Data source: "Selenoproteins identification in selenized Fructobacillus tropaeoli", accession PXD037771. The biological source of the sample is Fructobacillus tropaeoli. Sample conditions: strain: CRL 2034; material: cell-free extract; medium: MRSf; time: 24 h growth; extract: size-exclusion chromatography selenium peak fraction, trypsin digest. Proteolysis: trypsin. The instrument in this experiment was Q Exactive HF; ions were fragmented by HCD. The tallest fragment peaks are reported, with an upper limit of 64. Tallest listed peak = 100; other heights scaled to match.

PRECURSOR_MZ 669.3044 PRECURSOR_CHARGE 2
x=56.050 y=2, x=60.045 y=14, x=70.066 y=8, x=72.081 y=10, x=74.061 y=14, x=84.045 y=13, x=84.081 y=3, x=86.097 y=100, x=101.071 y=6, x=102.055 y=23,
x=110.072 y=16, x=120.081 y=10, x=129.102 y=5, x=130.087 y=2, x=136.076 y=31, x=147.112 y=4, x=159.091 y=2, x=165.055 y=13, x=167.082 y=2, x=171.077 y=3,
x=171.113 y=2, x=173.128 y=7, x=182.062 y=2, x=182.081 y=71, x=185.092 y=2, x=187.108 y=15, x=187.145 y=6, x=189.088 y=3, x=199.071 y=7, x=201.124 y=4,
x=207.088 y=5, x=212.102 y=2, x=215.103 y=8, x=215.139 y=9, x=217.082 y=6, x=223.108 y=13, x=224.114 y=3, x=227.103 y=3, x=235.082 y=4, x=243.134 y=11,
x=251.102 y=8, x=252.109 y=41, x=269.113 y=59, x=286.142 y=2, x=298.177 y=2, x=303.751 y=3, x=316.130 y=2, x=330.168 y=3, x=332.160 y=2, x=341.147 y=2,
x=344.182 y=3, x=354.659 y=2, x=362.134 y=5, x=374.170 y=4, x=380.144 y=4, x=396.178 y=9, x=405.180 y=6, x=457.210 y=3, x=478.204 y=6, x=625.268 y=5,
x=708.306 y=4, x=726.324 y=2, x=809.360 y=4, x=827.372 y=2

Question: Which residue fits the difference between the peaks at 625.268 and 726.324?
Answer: They sit 101.056 apart, and that matches threonine (T) (residue mass 101.048).

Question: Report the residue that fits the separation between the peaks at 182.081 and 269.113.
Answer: Gap of 87.032 observed, consistent with residue mass 87.032 for serine (S).

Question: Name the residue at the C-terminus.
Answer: Tyrosine (Y)

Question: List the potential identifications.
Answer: HNPEFTTLESY, probability 0.99

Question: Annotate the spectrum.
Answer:
mz,ion
86.097,immonium L/I
182.081,y1+
269.113,y2+
252.109,b2+
136.076,immonium Y
102.055,immonium E
110.072,immonium H
74.061,immonium T
60.045,immonium S
84.045,immonium E-H2O
243.134,internal LE
120.081,immonium F
215.139,internal TL
70.066,immonium P
251.102,y2-H2O+
199.071,internal ES-H2O
187.145,internal TL-CO
478.204,b4+
405.180,b7-H2O++
217.082,internal ES
625.268,b5+
235.082,b2-NH3+
380.144,y3-H2O+
374.170,internal PEF
809.360,b7-H2O+
708.306,b6-H2O+
189.088,internal ES-CO
344.182,internal TLE
227.103,internal PE
224.114,a2+
330.168,internal LES
212.102,internal NP
341.147,internal NPE
827.372,b7+
726.324,b6+
354.659,b6-H2O++

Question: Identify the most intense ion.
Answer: m/z 86.097 represents immonium L/I, namely the immonium ion of leucine or isoleucine.

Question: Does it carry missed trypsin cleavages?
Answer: No, none.